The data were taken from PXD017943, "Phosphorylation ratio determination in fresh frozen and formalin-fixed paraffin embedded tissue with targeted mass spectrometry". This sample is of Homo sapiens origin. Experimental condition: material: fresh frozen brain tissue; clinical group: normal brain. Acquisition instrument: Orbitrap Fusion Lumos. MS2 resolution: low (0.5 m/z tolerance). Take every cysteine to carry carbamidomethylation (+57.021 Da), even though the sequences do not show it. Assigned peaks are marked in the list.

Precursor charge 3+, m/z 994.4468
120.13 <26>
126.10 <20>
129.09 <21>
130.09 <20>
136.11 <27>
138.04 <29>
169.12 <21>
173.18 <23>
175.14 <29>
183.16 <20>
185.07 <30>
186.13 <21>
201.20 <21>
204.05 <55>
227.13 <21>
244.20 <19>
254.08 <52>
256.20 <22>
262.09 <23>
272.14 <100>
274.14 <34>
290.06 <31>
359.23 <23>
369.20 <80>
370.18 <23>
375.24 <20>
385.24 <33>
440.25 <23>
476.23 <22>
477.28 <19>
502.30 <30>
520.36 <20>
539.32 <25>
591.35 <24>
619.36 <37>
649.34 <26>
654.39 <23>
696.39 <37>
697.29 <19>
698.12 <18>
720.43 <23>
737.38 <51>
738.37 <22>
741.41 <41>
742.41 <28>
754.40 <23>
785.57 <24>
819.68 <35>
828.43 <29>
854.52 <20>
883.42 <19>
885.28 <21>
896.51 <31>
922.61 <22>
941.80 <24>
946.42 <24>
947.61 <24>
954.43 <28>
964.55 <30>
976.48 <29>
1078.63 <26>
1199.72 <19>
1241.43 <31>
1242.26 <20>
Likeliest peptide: unassigned
Precursor neutral mass: 2980.319 Da